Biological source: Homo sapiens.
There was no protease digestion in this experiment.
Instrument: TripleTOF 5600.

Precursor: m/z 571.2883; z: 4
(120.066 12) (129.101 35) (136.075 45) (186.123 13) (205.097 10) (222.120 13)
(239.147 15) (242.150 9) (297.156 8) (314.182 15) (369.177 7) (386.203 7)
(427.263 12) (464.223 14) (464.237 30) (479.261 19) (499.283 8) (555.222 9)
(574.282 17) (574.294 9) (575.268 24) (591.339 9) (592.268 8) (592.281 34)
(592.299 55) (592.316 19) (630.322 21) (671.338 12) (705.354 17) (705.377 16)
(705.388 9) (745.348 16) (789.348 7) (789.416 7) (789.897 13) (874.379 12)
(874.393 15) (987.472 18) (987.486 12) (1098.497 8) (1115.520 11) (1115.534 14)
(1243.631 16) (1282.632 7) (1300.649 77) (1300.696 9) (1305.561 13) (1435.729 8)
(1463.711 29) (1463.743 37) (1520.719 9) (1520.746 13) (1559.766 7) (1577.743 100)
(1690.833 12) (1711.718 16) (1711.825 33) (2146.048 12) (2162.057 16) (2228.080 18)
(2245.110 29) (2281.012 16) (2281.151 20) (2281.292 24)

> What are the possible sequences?
GKQLEDGRTLSDYNIQKEST
Conf.: 99%

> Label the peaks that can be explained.
y_1 +T: 120.066
y_4 +KES: 464.237
y_5 +Q: 592.299
y_6 +I: 705.377
b_2 +GK: 186.123
b_3 +Q: 314.182
b_4 +L: 427.263
b_6 +ED: 671.338
b_12: 1300.649
b_13 +Y: 1463.711
b_14 +N: 1577.743
b_15 +I: 1690.833
y_5-H2O: 574.282
y_5-NH3: 575.268
b_3-NH3: 297.156
b_12-H2O: 1282.632
b_14-H2O: 1559.766
b_19-NH3: 2146.048
int. QL: 242.150
int. QKE: 386.203
Imm-Y: 136.075

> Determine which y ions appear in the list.
y1, y4, y5 and y6.

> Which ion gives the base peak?
The peak at m/z 1577.743 is assigned to b_14, which represents the first 14 residues (GKQLEDGRTLSDYN), charge 1+.

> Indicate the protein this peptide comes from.
Ubiquitin-ribosomal protein eL40 fusion protein (UBA52, P62987), residues 47 to 66; the same sequence is also encoded elsewhere (other genes: 3).

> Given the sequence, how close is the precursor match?
theoretical_mz=571.2869; error=+2.4 ppm.